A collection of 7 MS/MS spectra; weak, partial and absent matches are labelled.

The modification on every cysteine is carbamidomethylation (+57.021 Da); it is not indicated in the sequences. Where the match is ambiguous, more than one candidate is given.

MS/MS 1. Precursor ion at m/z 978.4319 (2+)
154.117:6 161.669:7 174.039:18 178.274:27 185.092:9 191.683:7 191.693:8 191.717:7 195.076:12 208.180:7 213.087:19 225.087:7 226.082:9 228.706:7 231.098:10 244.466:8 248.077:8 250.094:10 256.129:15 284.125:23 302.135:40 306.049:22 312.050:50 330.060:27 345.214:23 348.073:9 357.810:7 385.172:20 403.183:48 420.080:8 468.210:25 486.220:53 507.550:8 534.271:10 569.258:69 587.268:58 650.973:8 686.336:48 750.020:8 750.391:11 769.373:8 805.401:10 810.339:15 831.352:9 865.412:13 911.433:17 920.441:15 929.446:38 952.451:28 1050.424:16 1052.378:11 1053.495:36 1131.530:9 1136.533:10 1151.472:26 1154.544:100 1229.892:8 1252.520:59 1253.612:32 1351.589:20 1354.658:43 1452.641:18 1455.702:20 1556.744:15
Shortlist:
#1 [+42.0106]-STATTTVTTSDQAS[+79.9663]HPTK	99%
Calculated mass: 1954.8521 Da; Precursor error: -1.5 ppm; Neutral mass: 1954.849 Da
Explained peaks: y3 = 345.214, y9 = 1050.424, y10 = 1151.472, y11 = 1252.520, y12 = 1351.589, y13 = 1452.641, b2 = 231.098, b3 = 302.135, b4 = 403.183, b8 = 805.401, y7-H3PO4 = 750.391, y8-H3PO4 = 865.412, y9-H3PO4 = 952.451, y10-H3PO4 = 1053.495, y11-H3PO4 = 1154.544, y12-H3PO4 = 1253.612, y13-H3PO4 = 1354.658, y14-H3PO4 = 1455.702, y15-H3PO4 = 1556.744, b2-H2O = 213.087, b3-H2O = 284.125, b4-H2O = 385.172, b5-H2O = 486.220, b6-H2O = 587.268, b7-H2O = 686.336, precursor-H3PO4^2+ = 929.446

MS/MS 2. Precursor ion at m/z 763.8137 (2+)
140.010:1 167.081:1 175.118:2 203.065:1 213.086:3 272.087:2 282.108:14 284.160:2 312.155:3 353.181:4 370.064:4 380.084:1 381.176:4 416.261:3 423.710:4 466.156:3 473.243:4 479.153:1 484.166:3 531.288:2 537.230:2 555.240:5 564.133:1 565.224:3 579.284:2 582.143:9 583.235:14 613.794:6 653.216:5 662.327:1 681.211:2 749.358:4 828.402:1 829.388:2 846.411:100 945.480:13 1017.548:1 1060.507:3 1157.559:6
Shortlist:
#1 SDS[+79.9663]PDVPSMDQIR	99%
Calculated mass: 1525.6120 Da; Precursor error: +0.6 ppm; Neutral mass: 1525.613 Da
Explained peaks: y1 = 175.118, y3 = 416.261, y4 = 531.288, y5 = 662.327, y6 = 749.358, y7 = 846.411, y7^2+ = 423.710, y8 = 945.480, y8^2+ = 473.243, y9 = 1060.507, y10 = 1157.559, y10^2+ = 579.284, b2 = 203.065, b3 = 370.064, b5 = 582.143, b6 = 681.211, y7-H2O = 828.402, y7-NH3 = 829.388, y11-H3PO4^2+ = 613.794, b3-H3PO4 = 272.087, b5-H3PO4 = 484.166, b5-H2O = 564.133, b6-H3PO4 = 583.235, a6 = 653.216, internal PD = 213.086, internal VPS = 284.160, internal PDV = 312.155, internal DS[+79.9663]P = 380.084, internal S[+79.9663]PDV = 479.153

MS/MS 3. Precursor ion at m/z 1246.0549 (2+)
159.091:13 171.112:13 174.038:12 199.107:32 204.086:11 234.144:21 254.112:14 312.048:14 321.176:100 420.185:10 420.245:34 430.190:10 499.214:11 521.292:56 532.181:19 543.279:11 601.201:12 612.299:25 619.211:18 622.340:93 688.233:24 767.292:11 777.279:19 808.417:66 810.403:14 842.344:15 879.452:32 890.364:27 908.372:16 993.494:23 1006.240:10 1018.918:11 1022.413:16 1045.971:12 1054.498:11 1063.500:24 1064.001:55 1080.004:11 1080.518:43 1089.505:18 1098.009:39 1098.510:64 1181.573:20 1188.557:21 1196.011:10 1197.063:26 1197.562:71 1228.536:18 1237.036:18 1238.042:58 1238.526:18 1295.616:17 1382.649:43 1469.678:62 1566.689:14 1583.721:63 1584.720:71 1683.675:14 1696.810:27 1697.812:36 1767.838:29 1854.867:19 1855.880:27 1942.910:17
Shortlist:
#1 TPS[+79.9663]PSSSALNSSNTSNAWTTVSSK	80%
#2 TPSPS[+79.9663]SSALNSSNTSNAWTTVSSK	15%
Too few site-determining ions to place the modification firmly.
Neutral mass: 2490.095 Da
Explained peaks for the first candidate: y2 = 234.144, y3 = 321.176, y4 = 420.245, y5 = 521.292, y6 = 622.340, y7 = 808.417, y8 = 879.452, y9 = 993.494, y10 = 1080.518, y11 = 1181.573, y12 = 1295.616, y13 = 1382.649, y14 = 1469.678, y15 = 1583.721, y16 = 1696.810, y17 = 1767.838, y18 = 1854.867, y21^2+ = 1063.500, b2 = 199.107, b9 = 908.372, b10 = 1022.413, b17 = 1683.675, y15-NH3 = 1566.689, y21-H2O^2+ = 1054.498, y22-H3PO4^2+ = 1098.009, b5-H2O = 532.181, b6-H2O = 619.211, b8-H2O = 777.279, b9-H3PO4 = 810.403, b9-H2O = 890.364, b12-H3PO4 = 1098.510, a2 = 171.112, precursor-H3PO4^2+ = 1197.063, precursor-H2O^2+ = 1237.036, internal PSSSA = 430.190, internal PSSSAL = 543.279, immonium W = 159.091, y21^2+ M+1 = 1064.001, precursor-H3PO4^2+ M+1 = 1197.562, y15 M+1 = 1584.720, y16 M+1 = 1697.812, y18 M+1 = 1855.880

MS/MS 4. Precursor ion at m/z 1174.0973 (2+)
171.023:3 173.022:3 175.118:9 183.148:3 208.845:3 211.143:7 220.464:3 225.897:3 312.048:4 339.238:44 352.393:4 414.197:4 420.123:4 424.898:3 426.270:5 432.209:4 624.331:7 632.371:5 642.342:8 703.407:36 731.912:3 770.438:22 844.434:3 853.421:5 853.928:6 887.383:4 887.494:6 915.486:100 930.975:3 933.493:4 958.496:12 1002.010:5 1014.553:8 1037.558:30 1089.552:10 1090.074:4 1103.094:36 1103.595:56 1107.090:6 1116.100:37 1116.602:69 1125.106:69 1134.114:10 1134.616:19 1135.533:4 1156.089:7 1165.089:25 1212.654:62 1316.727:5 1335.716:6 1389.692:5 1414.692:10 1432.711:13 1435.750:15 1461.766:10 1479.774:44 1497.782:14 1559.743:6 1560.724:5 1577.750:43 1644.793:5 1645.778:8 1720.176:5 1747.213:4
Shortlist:
#1 VASSSPLKPTS[+79.9663]PTVPDASVASLR	98%
Calculated mass: 2346.1832 Da; Precursor error: -1.3 ppm; Neutral mass: 2346.180 Da
Explained peaks: y1 = 175.118, y6 = 632.371, y7 = 703.407, y9 = 915.486, y10 = 1014.553, y12 = 1212.654, y15 = 1577.750, y16^2+ = 853.421, y18^2+ = 958.496, y19^2+ = 1002.010, b5 = 432.209, b7 = 642.342, b8 = 770.438, b11 = 1135.533, b14 = 1432.711, b16 = 1644.793, y15-H3PO4 = 1479.774, y15-H2O = 1559.743, y15-NH3 = 1560.724, b5-H2O = 414.197, b7-H2O = 624.331, b11-H3PO4 = 1037.558, b12-H3PO4 = 1134.616, b14-H2O = 1414.692, precursor-H3PO4^2+ = 1125.106, precursor-H2O^2+ = 1165.089, internal PL-CO = 183.148, internal PL = 211.143, internal PLK = 339.238, internal SPLK = 426.270, y16^2+ M+1 = 853.928, b16 M+1 = 1645.778

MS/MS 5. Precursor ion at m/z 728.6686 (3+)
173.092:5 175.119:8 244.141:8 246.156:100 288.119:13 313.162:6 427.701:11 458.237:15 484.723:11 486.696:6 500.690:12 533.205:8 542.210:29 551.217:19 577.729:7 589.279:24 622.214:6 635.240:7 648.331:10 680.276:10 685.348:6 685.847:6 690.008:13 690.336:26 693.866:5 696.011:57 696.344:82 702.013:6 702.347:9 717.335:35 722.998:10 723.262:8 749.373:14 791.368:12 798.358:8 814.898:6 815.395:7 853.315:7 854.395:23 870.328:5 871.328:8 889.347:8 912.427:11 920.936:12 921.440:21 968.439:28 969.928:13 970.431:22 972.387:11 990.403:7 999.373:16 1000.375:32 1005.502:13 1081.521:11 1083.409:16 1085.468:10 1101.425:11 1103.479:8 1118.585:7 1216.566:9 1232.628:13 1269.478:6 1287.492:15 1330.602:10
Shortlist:
#1 RSS[+79.9663]YISDTLINHQMPDAR	65%
#2 RSSYIS[+79.9663]DTLINHQMPDAR	20%
#3 RS[+79.9663]SYISDTLINHQMPDAR	10%
Too few site-determining ions to place the modification firmly.
Neutral mass: 2182.984 Da
Explained peaks for the first candidate: y1 = 175.119, y2 = 246.156, y4 = 458.237, y5 = 589.279, y6 = 717.335, y7 = 854.395, y7^2+ = 427.701, y8 = 968.439, y8^2+ = 484.723, y9 = 1081.521, y11^2+ = 648.331, b2 = 244.141, b7 = 889.347, b8 = 990.403, b9 = 1103.479, b10 = 1216.566, b11 = 1330.602, b13^2+ = 798.358, b16^2+ = 969.928, b3-H3PO4 = 313.162, b7-H3PO4 = 791.368, b7-H2O = 871.328, b8-H2O = 972.387, b8-H2O^2+ = 486.696, b9-H3PO4 = 1005.502, b9-H2O = 1085.468, b10-H3PO4 = 1118.585, b11-H3PO4 = 1232.628, b12-H3PO4^2+ = 685.348, b14-H3PO4^2+ = 814.898, b16-H3PO4^2+ = 920.936, precursor-H3PO4^3+ = 696.011, precursor-NH3^3+ = 722.998, b12-H3PO4^2+ M+1 = 685.847, precursor-H3PO4^3+ M+1 = 696.344, b14-H3PO4^2+ M+1 = 815.395, b16-H3PO4^2+ M+1 = 921.440, b16^2+ M+1 = 970.431

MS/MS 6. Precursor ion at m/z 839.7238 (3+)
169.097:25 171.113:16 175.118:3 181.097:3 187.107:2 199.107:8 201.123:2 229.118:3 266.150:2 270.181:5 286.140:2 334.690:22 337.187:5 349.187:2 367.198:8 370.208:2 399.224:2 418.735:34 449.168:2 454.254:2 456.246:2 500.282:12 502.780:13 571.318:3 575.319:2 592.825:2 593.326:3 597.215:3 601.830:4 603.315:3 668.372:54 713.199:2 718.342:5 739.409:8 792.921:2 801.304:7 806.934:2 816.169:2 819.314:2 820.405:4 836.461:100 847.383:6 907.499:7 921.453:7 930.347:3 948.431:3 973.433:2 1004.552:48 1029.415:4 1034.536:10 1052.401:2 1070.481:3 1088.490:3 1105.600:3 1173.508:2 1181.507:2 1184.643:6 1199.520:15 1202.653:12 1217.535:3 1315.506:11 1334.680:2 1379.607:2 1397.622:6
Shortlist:
#1 AVVEGFDETS[+79.9663]AEPTPAPAPAPVER	95%
#2 AVVEGFDET[+79.9663]SAEPTPAPAPAPVER	5%
Too few site-determining ions to place the modification firmly.
Calculated mass: 2516.1472 Da; Precursor error: +0.9 ppm; Neutral mass: 2516.150 Da
Explained peaks for the first candidate: y1 = 175.118, y4 = 500.282, y5 = 571.318, y6 = 668.372, y6^2+ = 334.690, y7 = 739.409, y7^2+ = 370.208, y8 = 836.461, y8^2+ = 418.735, y9 = 907.499, y9^2+ = 454.254, y10 = 1004.552, y10^2+ = 502.780, y11 = 1105.600, y12 = 1202.653, y12^2+ = 601.830, b2 = 171.113, b3 = 270.181, b4 = 399.224, b5 = 456.246, b6 = 603.315, b7 = 718.342, b8 = 847.383, b9 = 948.431, b12 = 1315.506, y12-H2O = 1184.643, y12-H2O^2+ = 592.825, b11-H3PO4 = 1088.490, b12-H3PO4 = 1217.535, a6 = 575.319, internal PA = 169.097, internal PT-H2O = 181.097, internal PT = 199.107, internal VE-CO = 201.123, internal VE = 229.118, internal PAP = 266.150, internal VEG = 286.140, internal PAPA = 337.187, internal PTPA = 367.198, internal EGFD = 449.168, y12-H2O^2+ M+1 = 593.326

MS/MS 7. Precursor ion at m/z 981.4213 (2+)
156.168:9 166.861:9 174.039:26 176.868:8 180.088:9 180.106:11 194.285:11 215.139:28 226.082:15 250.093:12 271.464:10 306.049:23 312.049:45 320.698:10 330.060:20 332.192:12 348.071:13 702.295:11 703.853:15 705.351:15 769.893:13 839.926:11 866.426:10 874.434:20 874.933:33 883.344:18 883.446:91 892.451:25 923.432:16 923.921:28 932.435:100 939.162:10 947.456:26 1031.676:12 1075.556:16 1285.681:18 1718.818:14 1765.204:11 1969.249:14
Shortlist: unidentified
Neutral mass: 1960.828 Da

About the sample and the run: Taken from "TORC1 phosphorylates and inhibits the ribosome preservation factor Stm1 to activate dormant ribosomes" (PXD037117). Species listed for the study: Saccharomyces cerevisiae and Homo sapiens. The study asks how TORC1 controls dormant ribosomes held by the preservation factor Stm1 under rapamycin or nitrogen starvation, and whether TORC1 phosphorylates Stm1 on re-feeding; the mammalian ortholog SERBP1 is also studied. MS instrument: Orbitrap Fusion Lumos.